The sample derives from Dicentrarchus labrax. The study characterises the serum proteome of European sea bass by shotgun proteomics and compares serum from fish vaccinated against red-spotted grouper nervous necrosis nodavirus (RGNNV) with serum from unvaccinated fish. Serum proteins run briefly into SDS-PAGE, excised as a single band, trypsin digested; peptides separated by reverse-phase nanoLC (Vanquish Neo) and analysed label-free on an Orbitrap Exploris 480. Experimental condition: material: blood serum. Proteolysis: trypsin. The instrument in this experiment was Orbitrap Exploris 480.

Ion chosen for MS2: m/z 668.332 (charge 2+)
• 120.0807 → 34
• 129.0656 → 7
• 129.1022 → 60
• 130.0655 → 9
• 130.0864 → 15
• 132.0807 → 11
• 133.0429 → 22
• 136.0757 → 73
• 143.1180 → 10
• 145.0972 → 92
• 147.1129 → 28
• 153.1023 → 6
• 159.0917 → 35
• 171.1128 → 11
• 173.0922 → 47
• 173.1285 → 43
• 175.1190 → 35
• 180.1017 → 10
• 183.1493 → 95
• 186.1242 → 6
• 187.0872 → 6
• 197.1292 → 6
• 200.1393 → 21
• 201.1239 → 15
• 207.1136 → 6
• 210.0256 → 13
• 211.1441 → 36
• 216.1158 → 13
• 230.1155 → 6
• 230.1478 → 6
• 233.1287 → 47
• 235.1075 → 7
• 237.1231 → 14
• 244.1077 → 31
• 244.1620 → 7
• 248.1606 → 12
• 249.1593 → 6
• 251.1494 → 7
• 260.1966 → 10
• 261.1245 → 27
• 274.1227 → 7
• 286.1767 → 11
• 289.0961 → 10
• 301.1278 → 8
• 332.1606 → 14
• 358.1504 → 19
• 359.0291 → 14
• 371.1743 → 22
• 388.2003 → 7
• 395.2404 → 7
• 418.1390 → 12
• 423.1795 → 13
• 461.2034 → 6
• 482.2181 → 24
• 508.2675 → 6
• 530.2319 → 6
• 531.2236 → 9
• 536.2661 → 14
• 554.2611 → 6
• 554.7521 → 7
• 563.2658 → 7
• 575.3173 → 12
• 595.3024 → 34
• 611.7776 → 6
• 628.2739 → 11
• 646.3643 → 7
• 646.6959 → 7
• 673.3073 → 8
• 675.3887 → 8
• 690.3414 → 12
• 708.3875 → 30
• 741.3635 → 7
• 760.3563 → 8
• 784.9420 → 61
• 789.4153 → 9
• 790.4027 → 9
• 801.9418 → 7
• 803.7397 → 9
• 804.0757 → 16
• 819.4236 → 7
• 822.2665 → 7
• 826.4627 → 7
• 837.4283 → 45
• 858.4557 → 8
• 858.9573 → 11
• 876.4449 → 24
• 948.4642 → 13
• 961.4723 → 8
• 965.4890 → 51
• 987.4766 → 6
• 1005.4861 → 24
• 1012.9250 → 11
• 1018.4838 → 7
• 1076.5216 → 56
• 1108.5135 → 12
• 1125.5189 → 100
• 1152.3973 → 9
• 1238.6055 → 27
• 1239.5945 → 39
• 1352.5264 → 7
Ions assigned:
y1 +R: 175.12
y3 +C(cam)F: 482.22
y4 +I: 595.30
y5 +I: 708.39
y6 +E: 837.43
y7 +Q: 965.49
y8 +C(cam): 1125.52
y8++: 563.27
y9 +L: 1238.61
b2 +PL: 211.14
b3 +C(cam): 371.17
b5 +QE: 628.27
b6 +I: 741.36
y6-H2O: 819.42
y7-NH3: 948.46
y8-H2O++: 554.26
y8-NH3++: 554.75
a2: 183.15
int(C(cam)QE): 418.14
int(LC(cam)QE): 531.22
F immonium: 120.08
C(cam) immonium: 133.04
Candidate peptides:
1) PLC(cam)QEIIC(cam)FR | high
Mods: carbamidomethylation on C3 and carbamidomethylation on C8
Formula: C58H94N16O16S2
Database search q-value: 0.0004
Specificity: one end was not made by the enzyme
Residues whose order the peaks leave open: C8-F9